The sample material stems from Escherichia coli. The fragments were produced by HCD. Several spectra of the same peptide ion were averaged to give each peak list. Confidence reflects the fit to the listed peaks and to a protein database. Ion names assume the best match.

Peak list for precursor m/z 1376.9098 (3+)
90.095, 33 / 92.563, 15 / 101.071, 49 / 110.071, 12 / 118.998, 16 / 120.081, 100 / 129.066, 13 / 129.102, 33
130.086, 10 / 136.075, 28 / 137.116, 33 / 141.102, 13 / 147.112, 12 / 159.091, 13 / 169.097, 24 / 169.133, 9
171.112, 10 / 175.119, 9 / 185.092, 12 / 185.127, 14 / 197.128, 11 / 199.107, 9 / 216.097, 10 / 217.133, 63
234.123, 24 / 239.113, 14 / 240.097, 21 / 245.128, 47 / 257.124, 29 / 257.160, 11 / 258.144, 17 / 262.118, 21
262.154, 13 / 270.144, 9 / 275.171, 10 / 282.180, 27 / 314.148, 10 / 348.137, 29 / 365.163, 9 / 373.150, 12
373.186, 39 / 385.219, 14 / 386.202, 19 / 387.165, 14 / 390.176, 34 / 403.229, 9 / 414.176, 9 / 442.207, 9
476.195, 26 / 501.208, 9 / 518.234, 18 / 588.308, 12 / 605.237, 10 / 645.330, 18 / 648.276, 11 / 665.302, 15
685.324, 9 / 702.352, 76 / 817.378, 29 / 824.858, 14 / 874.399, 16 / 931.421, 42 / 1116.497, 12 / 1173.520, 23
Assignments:
| m/z | ion |
|---|---|
| 101.07 | imm Q |
| 120.08 | imm F |
| 129.10 | y1-H2O |
| 130.09 | y1-NH3 |
| 147.11 | y1 |
| 185.09 | internal SP |
| 216.10 | internal QS |
| 217.13 | internal PF-CO |
| 234.12 | a2 |
| 245.13 | internal PF |
| 257.12 | internal QQ |
| 257.16 | y2-H2O |
| 258.14 | y2-NH3 |
| 262.12 | b2 |
| 275.17 | y2 |
| 314.15 | internal GQQ |
| 348.14 | internal PFC |
| 373.15 | b3-NH3 |
| 373.19 | internal PFQ |
| 385.22 | y3-H2O |
| 386.20 | y3-NH3 |
| 390.18 | b3 |
| 403.23 | y3 |
| 442.21 | internal GQQQ |
| 476.20 | internal PFCQ |
| 501.21 | b4-NH3 |
| 518.23 | b4 |
| 588.31 | y5 |
| 605.24 | internal PFCQE |
| 645.33 | y6 |
| 648.28 | b5-NH3 |
| 665.30 | b5 |
| 685.32 | y7-NH3 |
| 702.35 | y7 |
| 817.38 | y8 |
| 824.86 | y17^2+ |
| 874.40 | y9 |
| 931.42 | y10 |
| 1116.50 | y12 |
| 1173.52 | y13 |
Ranked matches:
1) NFQQFFGDDSPFCQEGSPFQSSPFCQGGQGGN[Deamidated]GGGQQQK, highly likely
Modifications: deamidation on N32 | Molecular formula: C177H246N50O62S2 | Calculated monoisotopic mass: 4127.7075 Da | Matched intensity: 72% | Backbone bonds with an ion: 16 of 38